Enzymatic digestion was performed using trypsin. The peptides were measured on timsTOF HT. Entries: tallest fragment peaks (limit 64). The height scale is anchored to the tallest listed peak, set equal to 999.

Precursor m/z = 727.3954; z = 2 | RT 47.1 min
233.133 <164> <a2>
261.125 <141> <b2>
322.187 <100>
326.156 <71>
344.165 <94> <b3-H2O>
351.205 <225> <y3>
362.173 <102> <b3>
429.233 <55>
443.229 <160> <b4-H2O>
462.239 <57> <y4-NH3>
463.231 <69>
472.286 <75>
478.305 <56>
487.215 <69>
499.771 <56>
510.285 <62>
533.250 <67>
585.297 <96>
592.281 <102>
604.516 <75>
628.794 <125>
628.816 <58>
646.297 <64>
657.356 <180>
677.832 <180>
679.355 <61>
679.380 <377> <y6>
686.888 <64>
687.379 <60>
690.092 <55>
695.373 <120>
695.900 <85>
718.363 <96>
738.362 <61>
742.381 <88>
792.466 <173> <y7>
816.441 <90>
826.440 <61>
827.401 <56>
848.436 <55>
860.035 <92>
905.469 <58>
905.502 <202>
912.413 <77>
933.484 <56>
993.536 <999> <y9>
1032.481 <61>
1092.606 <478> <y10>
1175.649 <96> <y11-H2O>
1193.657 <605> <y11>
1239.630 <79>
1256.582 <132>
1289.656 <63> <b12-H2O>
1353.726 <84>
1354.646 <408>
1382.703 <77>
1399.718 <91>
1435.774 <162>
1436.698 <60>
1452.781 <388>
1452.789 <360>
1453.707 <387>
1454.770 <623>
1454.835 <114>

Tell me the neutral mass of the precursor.
Evaluating 2 × (m/z − 1.00728) gives 1452.776 Da.

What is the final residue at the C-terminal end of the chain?
Lysine, K.

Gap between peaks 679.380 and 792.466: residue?
Measured gap 113.086 versus residue mass 113.084: a match to leucine or isoleucine (L/I).

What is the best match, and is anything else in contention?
{"M[Oxidation]LTVSNLSLQFGK": 0.99}